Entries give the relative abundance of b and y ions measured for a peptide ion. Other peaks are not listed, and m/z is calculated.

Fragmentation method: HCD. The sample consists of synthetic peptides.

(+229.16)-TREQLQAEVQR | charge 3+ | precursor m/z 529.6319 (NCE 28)
175.12:0.590 = y1
244.16:0.080 = b2^2+
303.18:0.050 = y2
308.68:0.150 = b3^2+
372.71:0.070 = b4^2+
402.25:0.310 = y3
429.26:0.060 = b5^2+
493.29:0.260 = b6^2+
528.80:0.140 = b7^2+
531.29:0.190 = y4
593.32:1.000 = b8^2+
602.33:0.370 = y5
642.86:0.420 = b9^2+
706.89:0.530 = b10^2+
730.38:0.220 = y6
843.47:0.070 = y7

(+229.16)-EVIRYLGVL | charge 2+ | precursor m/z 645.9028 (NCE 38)
132.10:0.265 = y1
231.17:0.301 = y2
288.19:0.060 = y3
359.21:0.711 = b1
364.24:0.904 = b4^2+
401.28:0.036 = y4
445.77:0.241 = b5^2+
458.28:0.650 = b2
502.31:0.277 = b6^2+
530.82:1.000 = b7^2+
564.34:0.024 = y5
571.37:0.434 = b3
580.36:0.855 = b8^2+
720.44:0.181 = y6
727.47:0.060 = b4
833.52:0.229 = y7
890.53:0.036 = b5
932.59:0.506 = y8
1003.61:0.072 = b6
1060.64:0.157 = b7
1159.70:0.048 = b8

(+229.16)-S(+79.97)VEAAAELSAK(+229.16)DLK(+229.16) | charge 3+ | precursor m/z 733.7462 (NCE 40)
376.28:1.000 = y1
397.17:0.270 = b1
481.33:0.090 = y4^2+
489.36:0.860 = y2
496.24:0.040 = b2
516.84:0.170 = y5^2+
560.36:0.190 = y6^2+
604.39:0.230 = y3
616.90:0.270 = y7^2+
625.28:0.100 = b3
681.42:0.110 = y8^2+
696.32:0.100 = b4
716.94:0.140 = y9^2+
752.46:0.160 = y10^2+
767.35:0.070 = b5
787.98:0.160 = y11^2+
852.50:0.140 = y12^2+
902.04:0.080 = y13^2+
961.64:0.070 = y4
1032.68:0.060 = y5
1119.71:0.120 = y6
1432.88:0.050 = y9

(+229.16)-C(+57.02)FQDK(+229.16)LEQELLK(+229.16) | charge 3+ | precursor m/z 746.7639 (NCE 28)
376.28:1.000 = y1
390.20:0.254 = b1
489.36:0.381 = y2
569.31:0.302 = b5^2+
602.44:0.206 = y3
625.85:0.349 = b6^2+
665.33:0.111 = b3
690.37:0.603 = b7^2+
729.97:0.841 = y8^2+
754.40:0.302 = b8^2+
780.35:0.619 = b4
787.48:0.143 = y9^2+
818.92:0.778 = b9^2+
851.51:0.127 = y10^2+
859.55:0.254 = y5
875.47:0.587 = b10^2+
925.05:0.222 = y11^2+
932.01:0.222 = b11^2+
988.59:0.175 = y6

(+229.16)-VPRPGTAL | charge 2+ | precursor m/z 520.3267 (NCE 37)
132.10:0.140 = y1
203.14:0.200 = y2
304.19:0.020 = y3
329.24:0.810 = b1
368.74:0.040 = b5^2+
419.26:0.090 = b6^2+
454.78:0.140 = b7^2+
458.26:0.290 = y5
582.39:0.060 = b3
614.36:0.030 = y6
711.41:1.000 = y7
837.51:0.020 = b6

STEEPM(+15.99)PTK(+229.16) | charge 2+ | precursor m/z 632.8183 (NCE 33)
189.09:0.050 = b2
318.13:0.050 = b3
361.21:0.060 = y4^2+
376.28:0.110 = y1
409.74:0.800 = y5^2+
447.17:0.080 = b4
477.32:0.030 = y2
574.38:1.000 = y3
721.41:0.060 = y4
818.46:0.320 = y5

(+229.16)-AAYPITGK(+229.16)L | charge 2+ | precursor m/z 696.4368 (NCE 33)
301.21:0.350 = b1
372.24:0.630 = b2
429.29:0.040 = y6^2+
489.36:0.050 = y2
510.82:0.020 = y7^2+
535.31:1.000 = b3
546.38:0.170 = y3
630.89:0.250 = b8^2+
632.36:0.040 = b4
647.43:0.240 = y4
745.44:0.110 = b5
760.51:0.060 = y5
846.49:0.070 = b6
857.57:0.990 = y6
903.51:0.020 = b7
1020.63:0.210 = y7
1091.67:0.200 = y8